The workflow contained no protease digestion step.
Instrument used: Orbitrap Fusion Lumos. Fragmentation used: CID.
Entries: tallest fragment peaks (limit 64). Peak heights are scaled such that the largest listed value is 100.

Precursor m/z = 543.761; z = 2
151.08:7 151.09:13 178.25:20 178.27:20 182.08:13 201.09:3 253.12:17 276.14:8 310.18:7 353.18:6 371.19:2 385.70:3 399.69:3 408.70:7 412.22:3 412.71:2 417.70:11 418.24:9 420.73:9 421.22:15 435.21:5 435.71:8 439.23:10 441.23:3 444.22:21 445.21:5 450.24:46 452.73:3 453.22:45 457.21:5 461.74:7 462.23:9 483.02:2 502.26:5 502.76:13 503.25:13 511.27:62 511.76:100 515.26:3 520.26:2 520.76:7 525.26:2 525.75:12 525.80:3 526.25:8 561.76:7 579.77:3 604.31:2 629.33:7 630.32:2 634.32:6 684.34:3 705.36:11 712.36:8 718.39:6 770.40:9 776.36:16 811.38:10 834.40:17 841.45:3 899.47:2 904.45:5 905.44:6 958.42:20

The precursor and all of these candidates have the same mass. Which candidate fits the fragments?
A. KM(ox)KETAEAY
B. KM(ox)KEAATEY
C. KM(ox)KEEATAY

A: KM(ox)KETAEAY.

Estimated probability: 0.99
Matched peaks:
511.76: p-64(2+)
453.22: b8(2+)
444.22: b8-18(2+)
958.42: y8
834.40: b7
253.12: y2
182.08: y1
705.36: b6
417.70: b7(2+)
811.38: y7
770.40: b7-64
276.14: b2
408.70: b7-18(2+)
353.18: b6(2+)
905.44: b8
634.32: b5
841.45: b8-64
515.26: b4-18
Further peaks fit a co-eluting peptide: GESKQVM(ox)KY (2+, m/z 543.27): y2 310.18, y3 457.21, b6 629.33, y5 684.34, b7 776.36, y7 899.47, b8 904.45